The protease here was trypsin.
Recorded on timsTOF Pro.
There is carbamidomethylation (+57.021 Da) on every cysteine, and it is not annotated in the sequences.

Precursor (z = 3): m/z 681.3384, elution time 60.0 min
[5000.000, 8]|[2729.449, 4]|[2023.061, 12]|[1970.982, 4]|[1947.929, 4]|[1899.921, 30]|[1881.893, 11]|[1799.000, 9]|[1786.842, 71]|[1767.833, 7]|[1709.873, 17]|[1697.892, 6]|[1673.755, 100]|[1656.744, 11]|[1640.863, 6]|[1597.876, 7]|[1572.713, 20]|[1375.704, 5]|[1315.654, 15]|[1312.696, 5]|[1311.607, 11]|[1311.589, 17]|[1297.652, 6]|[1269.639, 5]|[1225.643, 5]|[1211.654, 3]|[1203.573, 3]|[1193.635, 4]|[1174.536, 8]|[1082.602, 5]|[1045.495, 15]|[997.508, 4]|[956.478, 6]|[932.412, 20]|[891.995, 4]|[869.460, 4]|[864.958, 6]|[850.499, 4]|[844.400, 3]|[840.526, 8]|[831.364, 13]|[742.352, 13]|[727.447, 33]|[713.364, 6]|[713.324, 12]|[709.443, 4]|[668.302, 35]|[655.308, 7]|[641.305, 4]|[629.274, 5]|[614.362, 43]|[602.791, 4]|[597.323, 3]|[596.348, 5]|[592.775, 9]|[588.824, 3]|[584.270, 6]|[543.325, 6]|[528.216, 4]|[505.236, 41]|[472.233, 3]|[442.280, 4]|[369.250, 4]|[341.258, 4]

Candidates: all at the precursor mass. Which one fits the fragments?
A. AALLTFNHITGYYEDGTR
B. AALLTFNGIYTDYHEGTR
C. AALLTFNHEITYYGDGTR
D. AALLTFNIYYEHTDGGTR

C

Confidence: 90%
Next best: AALLTFNHELTYYGDGTR (prob. 10%)
What each peak is (top candidate):
a4: 341.258
b4: 369.250
y5: 505.236
FNHE internal: 528.216
b11-H2O(2+): 597.323
y6: 668.302
y12(2+): 713.324
y7: 831.364
y8: 932.412
b9: 997.508
y9: 1045.495
y10: 1174.536
b11-H2O: 1193.635
b11: 1211.654
y11: 1311.589
y13: 1572.713
y14-NH3: 1656.744
y14: 1673.755
y15: 1786.842
y16-H2O: 1881.893
y16: 1899.921
y17: 1970.982